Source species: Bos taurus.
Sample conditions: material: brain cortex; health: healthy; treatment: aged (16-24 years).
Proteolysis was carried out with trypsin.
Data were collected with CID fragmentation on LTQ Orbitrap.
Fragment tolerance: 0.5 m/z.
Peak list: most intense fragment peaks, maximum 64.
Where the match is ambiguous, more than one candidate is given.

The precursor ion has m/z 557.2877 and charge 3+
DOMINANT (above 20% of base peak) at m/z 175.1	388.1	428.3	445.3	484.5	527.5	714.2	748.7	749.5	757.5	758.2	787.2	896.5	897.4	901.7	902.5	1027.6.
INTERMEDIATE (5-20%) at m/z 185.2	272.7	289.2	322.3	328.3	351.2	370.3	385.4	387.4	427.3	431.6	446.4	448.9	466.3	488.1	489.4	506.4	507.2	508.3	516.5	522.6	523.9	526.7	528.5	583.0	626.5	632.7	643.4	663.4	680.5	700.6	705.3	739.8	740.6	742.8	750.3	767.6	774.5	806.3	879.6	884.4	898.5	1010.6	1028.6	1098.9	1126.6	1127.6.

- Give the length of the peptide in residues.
  Peptide length = 15 residues.

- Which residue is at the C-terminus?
  R, that is, arginine.

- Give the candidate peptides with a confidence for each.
  RSYVSSSEMVVGGRR
Confidence: 99%

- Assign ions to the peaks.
  y1 (175.1) | y5++ (272.7) | y6++ (322.3) | y3-H2O (370.3) | y7++ (388.1) | y4-H2O (427.3) | y4-NH3 (428.3) | y4 (445.3) | y4 isotope (446.4) | b8++ (448.9) | b4-NH3 (489.4) | b4 (506.4) | b4 isotope (507.2) | y11++ (583.0) | y6-NH3 (626.5) | y12++ (632.7) | y6 (643.4) | b6-NH3 (663.4) | b6 (680.5) | y13++ (714.2) | b14++ (748.7) | y14++ (757.5) | b7 (767.6) | y7 (774.5) | b8 (896.5) | b8 isotope (897.4) | b9-NH3 (1010.6) | b9 (1027.6) | b9 isotope (1028.6) | b10 (1126.6) | b10 isotope (1127.6)

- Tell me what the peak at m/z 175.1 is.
  The signal at m/z 175.1 corresponds to y1, namely the last residue (R), charge 1+.

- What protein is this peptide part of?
  Glial fibrillary acidic protein (GFAP, Q28115), residues 12 to 26; it is shared, with other genes numbering 1.